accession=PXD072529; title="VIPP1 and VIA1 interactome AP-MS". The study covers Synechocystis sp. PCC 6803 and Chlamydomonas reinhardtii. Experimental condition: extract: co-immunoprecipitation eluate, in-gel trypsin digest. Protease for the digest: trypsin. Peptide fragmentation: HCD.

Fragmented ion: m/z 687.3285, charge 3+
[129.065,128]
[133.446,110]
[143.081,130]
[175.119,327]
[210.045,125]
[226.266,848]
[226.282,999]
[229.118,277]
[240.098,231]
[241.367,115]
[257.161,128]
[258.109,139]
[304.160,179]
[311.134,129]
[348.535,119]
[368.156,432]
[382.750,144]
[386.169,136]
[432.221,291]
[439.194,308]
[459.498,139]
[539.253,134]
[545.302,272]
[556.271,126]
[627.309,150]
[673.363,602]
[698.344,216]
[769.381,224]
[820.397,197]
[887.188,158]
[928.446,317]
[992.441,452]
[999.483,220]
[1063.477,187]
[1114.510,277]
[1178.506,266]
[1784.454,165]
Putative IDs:
- EQQAVAAALDAGDM(+15.99)GALQER, very high
Modifications: oxidation on M14
Monoisotopic mass: 2058.9640 Da
Error: -0.2 ppm
Explained intensity: 65%
Precursor neutral mass: 2058.964 Da
Interpreted peaks: y6 (673.363), y9 (992.441), b3-H2O (368.156), y1 (175.119), y9-CH4SO (928.446), b4-H2O (439.194), y3 (432.221), y11-CH4SO (1114.510), internal-LD (229.118), y4 (545.302), y11 (1178.506), b2-H2O (240.098), b8 (769.381), y10-CH4SO (999.483), b7 (698.344), y7 (820.397), y10 (1063.477), y2 (304.160), b6 (627.309), b2 (258.109), b3 (386.169), internal-AA (143.081), internal-AG (129.065), b5 (556.271)